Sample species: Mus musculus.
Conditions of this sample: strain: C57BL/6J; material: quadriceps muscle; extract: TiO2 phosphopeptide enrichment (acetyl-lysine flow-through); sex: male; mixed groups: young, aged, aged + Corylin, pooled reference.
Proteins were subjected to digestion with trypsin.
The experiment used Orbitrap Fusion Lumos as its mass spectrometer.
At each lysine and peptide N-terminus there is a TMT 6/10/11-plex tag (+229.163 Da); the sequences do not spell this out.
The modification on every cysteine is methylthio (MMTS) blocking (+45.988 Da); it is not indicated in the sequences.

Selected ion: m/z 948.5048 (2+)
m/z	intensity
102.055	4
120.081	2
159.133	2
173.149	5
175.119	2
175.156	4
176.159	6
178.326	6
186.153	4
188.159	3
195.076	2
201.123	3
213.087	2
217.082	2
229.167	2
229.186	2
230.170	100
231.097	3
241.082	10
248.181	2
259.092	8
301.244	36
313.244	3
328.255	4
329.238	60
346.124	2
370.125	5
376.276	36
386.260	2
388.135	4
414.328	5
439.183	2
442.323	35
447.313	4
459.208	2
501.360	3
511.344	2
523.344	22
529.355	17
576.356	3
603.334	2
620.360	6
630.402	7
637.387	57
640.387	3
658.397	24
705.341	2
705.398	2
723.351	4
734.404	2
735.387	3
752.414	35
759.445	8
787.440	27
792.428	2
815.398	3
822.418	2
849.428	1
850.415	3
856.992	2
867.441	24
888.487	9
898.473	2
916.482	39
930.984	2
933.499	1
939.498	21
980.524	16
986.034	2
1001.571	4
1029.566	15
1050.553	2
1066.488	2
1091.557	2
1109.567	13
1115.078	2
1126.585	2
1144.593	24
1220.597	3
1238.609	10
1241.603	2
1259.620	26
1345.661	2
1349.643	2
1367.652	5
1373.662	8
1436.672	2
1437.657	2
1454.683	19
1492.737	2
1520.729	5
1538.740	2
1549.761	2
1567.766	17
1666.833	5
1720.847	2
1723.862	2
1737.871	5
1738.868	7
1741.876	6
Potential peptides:
1. VLSEEEIDDNFK (0.99)
Calculated mass: 1894.9930 Da
Intensity explained: 87%
Protein match: Calpain-1 catalytic subunit (Capn1, O35350)
Position in protein: 536-547
Peak assignments: imm. E at 102.055, imm. F at 120.081, internal-LS at 201.123, internal-SE at 217.082, intact tag at 230.170, internal-EE-CO at 231.097, internal-EE-H2O at 241.082, internal-EE at 259.092, a1 at 301.244, b1 at 329.238, internal-SEE at 346.124, internal-EEE-H2O at 370.125, y1 at 376.276, internal-EEE at 388.135, a2 at 414.328, b2 at 442.323, internal-LSEE at 459.208, a3 at 501.360, b3-H2O at 511.344, y2 at 523.344, b3 at 529.355, y3-NH3 at 620.360, a4 at 630.402, y3 at 637.387, b4-H2O at 640.387, b4 at 658.397, y4-H2O at 734.404, y4-NH3 at 735.387, y4 at 752.414, a5 at 759.445, b5 at 787.440, y5-H2O at 849.428, y5-NH3 at 850.415, y5 at 867.441, a6 at 888.487, b6-H2O at 898.473, b6 at 916.482, prec-H2O++ at 939.498, y6 at 980.524, a7 at 1001.571, b7 at 1029.566, y7-H2O at 1091.557, y7 at 1109.567, b8-H2O at 1126.585, b8 at 1144.593, y8-H2O at 1220.597, y8 at 1238.609, b9-H2O at 1241.603, b9 at 1259.620, a10 at 1345.661, y9-H2O at 1349.643, y9 at 1367.652, b10 at 1373.662, y10-H2O at 1436.672, y10-NH3 at 1437.657, y10 at 1454.683, a11 at 1492.737, b11 at 1520.729, y11-H2O at 1549.761, y11 at 1567.766